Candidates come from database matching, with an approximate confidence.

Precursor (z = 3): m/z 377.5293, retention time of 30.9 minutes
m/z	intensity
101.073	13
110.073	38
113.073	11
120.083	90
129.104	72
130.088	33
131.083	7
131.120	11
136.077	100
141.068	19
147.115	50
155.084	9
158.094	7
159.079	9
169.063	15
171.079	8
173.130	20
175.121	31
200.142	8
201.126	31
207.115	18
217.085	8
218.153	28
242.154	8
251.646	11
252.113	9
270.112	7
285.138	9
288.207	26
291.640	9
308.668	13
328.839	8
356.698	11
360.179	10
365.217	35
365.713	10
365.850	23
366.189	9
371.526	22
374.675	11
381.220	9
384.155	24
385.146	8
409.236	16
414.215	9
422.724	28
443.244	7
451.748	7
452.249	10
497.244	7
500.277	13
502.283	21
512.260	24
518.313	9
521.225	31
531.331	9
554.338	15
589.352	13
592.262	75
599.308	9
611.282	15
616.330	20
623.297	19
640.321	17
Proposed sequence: QGTDLNHFAK - 99%
Elemental formula: C49H75N15O16
Theoretical neutral mass: 1129.5516 Da
Error: +12.8 ppm
Explained intensity: 51%
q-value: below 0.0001
Protein: Ribonuclease HIII (rnhC, A0AB35FXJ4)
Protein's organism: Leuconostoc gelidum
Neutral mass: 1129.566 Da
Fragment matches: 101.073 [a1], 110.073 [Imm-H], 120.083 [Imm-F], 129.104 [y1-H2O], 130.088 [y1-NH3], 131.083 [internal GT-CO], 141.068 [internal GT-H2O], 147.115 [y1], 158.094 [a2], 159.079 [internal GT], 169.063 [b2-NH3], 200.142 [y2-H2O], 201.126 [y2-NH3], 217.085 [internal TD], 218.153 [y2], 251.646 [y4^2], 252.113 [internal NH], 270.112 [b3-NH3], 285.138 [internal HF], 308.668 [y5^2], 356.698 [y6-NH3^2], 371.526 [prec-H2O^3], 374.675 [b7-H2O^2], 384.155 [b4-H2O], 414.215 [y7-NH3^2], 422.724 [y7^2], 497.244 [b5-H2O], 502.283 [y4], 599.308 [y5-NH3], 611.282 [b6-H2O], 616.330 [y5]

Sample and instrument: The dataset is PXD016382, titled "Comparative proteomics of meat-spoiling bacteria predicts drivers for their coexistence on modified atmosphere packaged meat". Experimental condition: material: bacterial cells; medium: meat simulation medium; time: exponential growth phase. The protease here was trypsin. Fragmentation: HCD; instrument: Q Exactive HF-X.